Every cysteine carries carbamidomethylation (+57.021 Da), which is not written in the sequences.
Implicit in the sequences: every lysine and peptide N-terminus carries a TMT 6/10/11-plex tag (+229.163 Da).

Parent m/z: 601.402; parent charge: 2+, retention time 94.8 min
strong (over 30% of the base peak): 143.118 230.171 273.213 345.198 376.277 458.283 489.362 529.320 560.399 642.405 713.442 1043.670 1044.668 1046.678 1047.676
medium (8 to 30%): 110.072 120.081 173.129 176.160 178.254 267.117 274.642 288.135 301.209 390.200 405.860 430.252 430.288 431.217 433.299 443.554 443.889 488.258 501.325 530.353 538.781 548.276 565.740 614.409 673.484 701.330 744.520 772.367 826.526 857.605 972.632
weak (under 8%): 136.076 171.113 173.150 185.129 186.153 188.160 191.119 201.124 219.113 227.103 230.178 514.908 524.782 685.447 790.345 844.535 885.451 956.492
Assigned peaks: y1 +K 376.277; y2 +L 489.362; y3 +A 560.399; y4 +L 673.484; y5 +A 744.520; y6 +L 857.605; b1 +D 345.198; b2 +L 458.283; b3 +A 529.320; b4 +L 642.405; b5 +A 713.442; b6 +L 826.526; a2 430.288; a3 501.325; a4 614.409; a5 685.447; LA internal 185.129; intact tag 230.171
Match: DLALALK
Probability correct: 0.99
Mods: only the fixed ones
Chemical formula: C50[13C]8H102N10[15N]2O14
Calculated mass: 1200.7848 Da
Matched intensity: 53%
Bond coverage: 6 of 6
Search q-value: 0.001

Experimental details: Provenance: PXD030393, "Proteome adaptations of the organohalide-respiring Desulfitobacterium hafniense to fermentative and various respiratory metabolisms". In terms of species, the sample is from Desulfitobacterium hafniense DCB-2. Sample details: strain: DCB-2; material: cells; extract: OFF-Gel peptide fraction; fraction: 03. Protease: trypsin. Instrument: Orbitrap Fusion Lumos; fragmentation: HCD.